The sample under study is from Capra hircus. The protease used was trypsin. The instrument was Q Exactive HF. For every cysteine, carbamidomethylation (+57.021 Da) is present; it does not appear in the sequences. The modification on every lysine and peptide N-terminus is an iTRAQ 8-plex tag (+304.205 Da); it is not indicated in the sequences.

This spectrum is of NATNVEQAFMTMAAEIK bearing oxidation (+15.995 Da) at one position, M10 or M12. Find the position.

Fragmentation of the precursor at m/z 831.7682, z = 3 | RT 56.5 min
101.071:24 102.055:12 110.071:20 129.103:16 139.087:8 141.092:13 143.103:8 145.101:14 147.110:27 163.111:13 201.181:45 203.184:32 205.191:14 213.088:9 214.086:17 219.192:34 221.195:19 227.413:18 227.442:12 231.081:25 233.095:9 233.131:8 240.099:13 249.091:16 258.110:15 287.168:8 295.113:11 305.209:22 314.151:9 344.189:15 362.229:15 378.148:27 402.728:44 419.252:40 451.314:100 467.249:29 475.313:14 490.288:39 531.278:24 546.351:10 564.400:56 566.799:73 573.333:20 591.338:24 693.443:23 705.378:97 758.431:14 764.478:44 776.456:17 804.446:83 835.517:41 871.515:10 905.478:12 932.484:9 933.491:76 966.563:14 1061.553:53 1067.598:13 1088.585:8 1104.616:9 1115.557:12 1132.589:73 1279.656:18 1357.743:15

Compatible with y6 at 966.563 and y7 at 1067.598: M10. Not compatible: M12. Site = M10; peptide = NATNVEQAFM[Oxidation]TMAAEIK.

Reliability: firm
Peak labels: 101.071 [imm(Q)]; 102.055 [imm(E)]; 231.081 [int(M[Oxidation]T-H2O)]; 233.095 [int(TM)]; 240.099 [int(EQ-H2O)]; 249.091 [int(M[Oxidation]T)]; 258.110 [int(EQ)]; 305.209 [tag ion]; 419.252 [b1]; 451.314 [y1]; 490.288 [b2]; 564.400 [y2]; 573.333 [b3-H2O]; 591.338 [b3]; 693.443 [y3]; 705.378 [b4]; 764.478 [y4]; 776.456 [a5]; 804.446 [b5]; 835.517 [y5]; 933.491 [b6]; 966.563 [y6]; 1061.553 [b7]; 1067.598 [y7]; 1115.557 [b8-NH3]; 1132.589 [b8]; 1279.656 [b9]